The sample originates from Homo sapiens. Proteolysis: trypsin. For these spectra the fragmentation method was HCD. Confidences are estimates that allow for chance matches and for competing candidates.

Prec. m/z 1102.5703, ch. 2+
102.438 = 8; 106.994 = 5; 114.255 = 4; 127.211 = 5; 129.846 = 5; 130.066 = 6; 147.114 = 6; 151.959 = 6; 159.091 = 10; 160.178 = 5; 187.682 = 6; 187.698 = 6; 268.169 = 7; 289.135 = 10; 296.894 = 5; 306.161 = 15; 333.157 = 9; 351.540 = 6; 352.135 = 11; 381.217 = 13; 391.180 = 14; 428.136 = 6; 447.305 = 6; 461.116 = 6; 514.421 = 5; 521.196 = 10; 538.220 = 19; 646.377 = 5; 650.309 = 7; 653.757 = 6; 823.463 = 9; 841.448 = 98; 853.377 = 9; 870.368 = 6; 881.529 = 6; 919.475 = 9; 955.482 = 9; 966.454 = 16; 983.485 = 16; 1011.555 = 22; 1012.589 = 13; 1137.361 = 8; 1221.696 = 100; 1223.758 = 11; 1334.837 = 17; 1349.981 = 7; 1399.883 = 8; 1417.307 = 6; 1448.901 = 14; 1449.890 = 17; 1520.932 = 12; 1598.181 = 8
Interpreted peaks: 147.114 -> y1 | 159.091 -> imm W | 268.169 -> PIG internal | 306.161 -> a2 | 333.157 -> FAN internal | 352.135 -> FGM(+15.99) internal | 381.217 -> y3 | 391.180 -> b3 | 538.220 -> b4 | 841.448 -> y7 | 870.368 -> b7 | 1011.555 -> y9 | 1221.696 -> y11
Best candidate: WFGM(+15.99)FANLPIGIPYSISFK, probability 90%
PTMs: oxidation on M4; Formula: C109H154N22O25S; Precursor mass error: +3.8 ppm; Intensity explained: 50%; Organism: Homo sapiens; Observed mass: 2203.126 Da; Order taken from the database: W1-G3, F5-N7, P9-I10, G11-I12, P13-I16, S17-F18